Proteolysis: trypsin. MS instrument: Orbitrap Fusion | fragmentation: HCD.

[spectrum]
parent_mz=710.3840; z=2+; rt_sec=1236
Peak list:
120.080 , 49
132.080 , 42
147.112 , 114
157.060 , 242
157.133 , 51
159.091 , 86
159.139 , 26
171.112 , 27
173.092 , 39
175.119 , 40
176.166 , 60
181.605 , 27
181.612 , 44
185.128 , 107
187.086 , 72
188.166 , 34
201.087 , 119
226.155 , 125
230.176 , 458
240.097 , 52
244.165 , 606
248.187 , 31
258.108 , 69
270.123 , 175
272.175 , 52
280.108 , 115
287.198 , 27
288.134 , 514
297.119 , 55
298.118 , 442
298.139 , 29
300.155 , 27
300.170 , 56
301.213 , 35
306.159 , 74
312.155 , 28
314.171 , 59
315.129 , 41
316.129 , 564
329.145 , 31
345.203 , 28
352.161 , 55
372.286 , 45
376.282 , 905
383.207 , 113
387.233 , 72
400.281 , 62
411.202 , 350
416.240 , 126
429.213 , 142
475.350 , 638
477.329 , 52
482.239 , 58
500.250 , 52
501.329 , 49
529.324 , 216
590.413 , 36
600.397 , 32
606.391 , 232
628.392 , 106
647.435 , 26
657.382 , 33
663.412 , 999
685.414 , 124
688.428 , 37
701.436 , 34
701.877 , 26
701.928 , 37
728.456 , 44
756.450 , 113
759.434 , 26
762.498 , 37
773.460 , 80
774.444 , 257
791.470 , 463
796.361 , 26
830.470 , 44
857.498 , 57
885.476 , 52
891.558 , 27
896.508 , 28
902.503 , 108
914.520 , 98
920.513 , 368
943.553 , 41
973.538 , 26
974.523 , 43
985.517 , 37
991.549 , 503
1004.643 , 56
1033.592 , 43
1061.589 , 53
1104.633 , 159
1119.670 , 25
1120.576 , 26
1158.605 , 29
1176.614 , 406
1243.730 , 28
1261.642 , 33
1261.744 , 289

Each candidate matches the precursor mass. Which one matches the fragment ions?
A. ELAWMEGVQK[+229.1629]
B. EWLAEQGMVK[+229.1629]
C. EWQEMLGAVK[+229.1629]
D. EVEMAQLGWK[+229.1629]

EWLAEQGMVK[+229.1629], candidate B. Totals of matched b and y ions: 4 for A, 11 for B, 4 for C and 1 for D.

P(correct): 99%
Ion assignments: {"int. LA-28": 157.133, "imm. W": 159.091, "int. AE-28": 173.092, "int. LA": 185.128, "int. AE": 201.087, "int. EQ-18": 240.097, "int. EQ": 258.108, "int. WL-28": 272.175, "a2": 288.134, "int. EQG-18": 297.119, "b2-18": 298.118, "int. WL": 300.170, "int. LAE": 314.171, "int. EQG": 315.129, "b2": 316.129, "int. AEQ": 329.145, "y1": 376.282, "b3-18": 411.202, "b3": 429.213, "y2": 475.350, "b4-18": 482.239, "b4": 500.250, "y3": 606.391, "y4": 663.412, "prec-17^2": 701.877, "y5-17": 774.444, "y5": 791.470, "b7-18": 796.361, "y6-18": 902.503, "y6": 920.513, "y7-18": 973.538, "y7-17": 974.523, "y7": 991.549, "y8": 1104.633}